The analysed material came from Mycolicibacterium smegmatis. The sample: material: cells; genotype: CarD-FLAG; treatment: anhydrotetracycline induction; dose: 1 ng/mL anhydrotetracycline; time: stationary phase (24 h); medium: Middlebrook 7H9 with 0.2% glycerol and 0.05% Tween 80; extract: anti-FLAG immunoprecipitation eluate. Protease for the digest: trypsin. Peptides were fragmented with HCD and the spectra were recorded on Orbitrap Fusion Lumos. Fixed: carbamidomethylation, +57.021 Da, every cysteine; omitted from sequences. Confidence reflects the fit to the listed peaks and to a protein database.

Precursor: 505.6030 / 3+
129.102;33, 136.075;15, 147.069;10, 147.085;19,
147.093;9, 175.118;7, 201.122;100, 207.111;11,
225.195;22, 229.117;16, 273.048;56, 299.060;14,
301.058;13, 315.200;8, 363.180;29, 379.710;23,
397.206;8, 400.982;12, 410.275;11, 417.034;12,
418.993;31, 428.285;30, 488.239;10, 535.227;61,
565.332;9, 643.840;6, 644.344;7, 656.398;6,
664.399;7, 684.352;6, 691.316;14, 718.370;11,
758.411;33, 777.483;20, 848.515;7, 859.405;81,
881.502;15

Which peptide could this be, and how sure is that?
DISVKIPAGVGDGMR 99%

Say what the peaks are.
- a2, 201.122
- y9, 859.405
- y5, 535.227
- int(ISVK), 428.285
- y3, 363.180
- b2, 229.117
- b9, 881.502
- y7, 691.316
- int(KIPA), 410.275
- int(SVK), 315.200
- b4-H2O, 397.206
- y1, 175.118
- y13(2+) M+1, 644.344
- y13(2+), 643.840
- b6, 656.398